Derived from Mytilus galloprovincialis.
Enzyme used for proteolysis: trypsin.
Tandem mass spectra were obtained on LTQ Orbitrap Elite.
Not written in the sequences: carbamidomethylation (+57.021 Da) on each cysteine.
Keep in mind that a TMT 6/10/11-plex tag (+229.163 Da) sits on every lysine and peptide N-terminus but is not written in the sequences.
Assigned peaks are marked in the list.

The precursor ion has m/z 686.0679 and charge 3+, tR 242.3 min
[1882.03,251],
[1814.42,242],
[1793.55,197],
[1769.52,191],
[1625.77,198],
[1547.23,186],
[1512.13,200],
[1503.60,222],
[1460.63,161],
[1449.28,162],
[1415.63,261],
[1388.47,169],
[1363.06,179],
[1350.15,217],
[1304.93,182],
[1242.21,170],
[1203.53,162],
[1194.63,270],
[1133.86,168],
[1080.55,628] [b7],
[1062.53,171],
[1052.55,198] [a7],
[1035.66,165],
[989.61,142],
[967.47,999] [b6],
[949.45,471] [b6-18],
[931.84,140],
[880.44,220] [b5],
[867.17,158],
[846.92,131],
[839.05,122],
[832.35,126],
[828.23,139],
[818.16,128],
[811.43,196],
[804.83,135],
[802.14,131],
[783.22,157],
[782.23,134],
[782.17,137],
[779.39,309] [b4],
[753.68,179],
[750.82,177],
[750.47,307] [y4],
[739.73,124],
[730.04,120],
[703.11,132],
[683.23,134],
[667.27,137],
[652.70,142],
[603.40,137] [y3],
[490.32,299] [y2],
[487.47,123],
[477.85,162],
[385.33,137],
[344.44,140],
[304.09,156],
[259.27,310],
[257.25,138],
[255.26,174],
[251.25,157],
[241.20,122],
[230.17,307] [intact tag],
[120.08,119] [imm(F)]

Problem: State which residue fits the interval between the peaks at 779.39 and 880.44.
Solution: The separation is 101.05, consistent with threonine (T) at residue mass 101.05.

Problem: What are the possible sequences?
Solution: WFTDTSIILFLNK - 0.99

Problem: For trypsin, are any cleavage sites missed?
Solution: Missed sites: 0.

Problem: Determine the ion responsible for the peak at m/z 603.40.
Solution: For m/z 603.40, the assignment is y3: the last 3 residues (LNK), charge 1+.

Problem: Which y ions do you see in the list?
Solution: y2, y3 and y4.

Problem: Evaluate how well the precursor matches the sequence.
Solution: The mass error is +0.4 ppm, as the calculated m/z is 686.0676.